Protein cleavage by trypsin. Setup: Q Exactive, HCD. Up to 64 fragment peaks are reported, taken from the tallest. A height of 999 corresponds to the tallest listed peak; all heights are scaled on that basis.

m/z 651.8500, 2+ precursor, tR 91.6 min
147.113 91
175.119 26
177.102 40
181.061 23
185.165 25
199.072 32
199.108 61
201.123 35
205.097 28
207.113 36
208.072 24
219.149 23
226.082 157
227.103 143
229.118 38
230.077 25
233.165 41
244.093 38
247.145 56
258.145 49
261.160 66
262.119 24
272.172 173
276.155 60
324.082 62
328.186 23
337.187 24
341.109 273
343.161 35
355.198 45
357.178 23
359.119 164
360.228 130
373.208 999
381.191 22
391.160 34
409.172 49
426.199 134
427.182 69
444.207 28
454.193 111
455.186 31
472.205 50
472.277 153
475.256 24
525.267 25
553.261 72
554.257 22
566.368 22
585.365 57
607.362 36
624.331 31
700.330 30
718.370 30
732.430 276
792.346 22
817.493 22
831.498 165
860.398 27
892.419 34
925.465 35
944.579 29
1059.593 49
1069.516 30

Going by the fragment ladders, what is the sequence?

The precursor sits at m/z 651.8500 with charge 2+, so the neutral mass is 1301.685 Da.

The y ions, taken from the C-terminus, build up from water plus a proton (19.018):
y1 147.113: +128.095 = K
y2 276.155: +129.042 = E
y3 373.208: +97.053 = P
y4 472.277: +99.069 = V
y5 585.365: +113.088 = L/I
y6 732.430: +147.065 = F
y7 831.498: +99.068 = V
y8 944.579: +113.081 = L/I
Delta mass, final y ion to intact peptide (MH+): 358.11 = residues left unassigned

Start at 1.007 (a proton) and follow the b series from the N-terminus:
b2 244.093: +243.086 = possibly D + Q, or E + N, or G + W (order not shown)
b3 359.119: +115.026 = D
b4 472.205: +113.086 = L/I

Reading, N- to C-terminus: [243.086 Da]DLVFLVPEK (unresolved stretches are given as masses). I and L are not distinguished.

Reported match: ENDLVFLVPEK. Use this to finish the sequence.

EN accounts for the 243.086 gap (calc. 243.086).
The whole peptide comes to 1301.687 Da, against 1301.685 measured.

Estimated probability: 0.99
Explained peaks: 147.113 = y1 | 276.155 = y2 | 373.208 = y3 | 472.277 = y4 | 585.365 = y5 | 732.430 = y6 | 831.498 = y7 | 944.579 = y8 | 244.093 = b2 | 359.119 = b3 | 472.205 = b4 | 258.145 = y2-H2O | 355.198 = y3-H2O | 226.082 = b2-H2O | 341.109 = b3-H2O | 454.193 = b4-H2O | 553.261 = b5-H2O | 700.330 = b6-H2O | 444.207 = a4 | 199.108 = internal PE-CO | 201.123 = internal DL-CO | 219.149 = internal VF-CO | 227.103 = internal PE | 229.118 = internal DL | 230.077 = internal ND | 233.165 = internal FL-CO | 247.145 = internal VF | 261.160 = internal FL | 328.186 = internal DLV | 343.161 = internal NDL | 360.228 = internal LVF | 475.256 = internal DLVF